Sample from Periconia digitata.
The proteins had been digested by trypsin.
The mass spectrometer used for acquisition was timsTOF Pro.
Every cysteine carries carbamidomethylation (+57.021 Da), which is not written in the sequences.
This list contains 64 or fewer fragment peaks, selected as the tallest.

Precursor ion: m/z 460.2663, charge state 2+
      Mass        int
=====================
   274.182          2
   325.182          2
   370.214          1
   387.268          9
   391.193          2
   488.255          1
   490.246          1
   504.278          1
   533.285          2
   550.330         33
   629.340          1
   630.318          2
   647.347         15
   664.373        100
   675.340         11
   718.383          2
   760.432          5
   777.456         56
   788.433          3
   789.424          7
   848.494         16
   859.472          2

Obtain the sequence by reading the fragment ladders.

A neutral mass of 918.518 Da follows from the precursor at m/z 460.2663 with charge 2+.

y ions: C-terminus first, starting mass water plus a proton (19.018):
y2 274.182: +255.164 = a gap, perhaps R + V
y3 387.268: +113.086 = L/I
y4 550.330: +163.062 = Y
y5 664.373: +114.043 = N
y6 777.456: +113.083 = L/I
y7 848.494: +71.038 = A
Difference between MH+ and the last y ion: 71.03 = A

That gives AALNYL[255.164 Da]; these steps do not settle the rest. Any L could be I.

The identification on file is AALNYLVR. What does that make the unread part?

- VR: calculated 255.170, observed 255.164
Whole peptide: calculated 918.529 Da, measured 918.518.

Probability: 0.99
Annotated peaks: y5 664.373 | y6 777.456 | y4 550.330 | y7 848.494 | y5-NH3 647.347 | y3 387.268 | y6-NH3 760.432 | internal-LNY 391.193 | y2 274.182 | internal-LNYL 504.278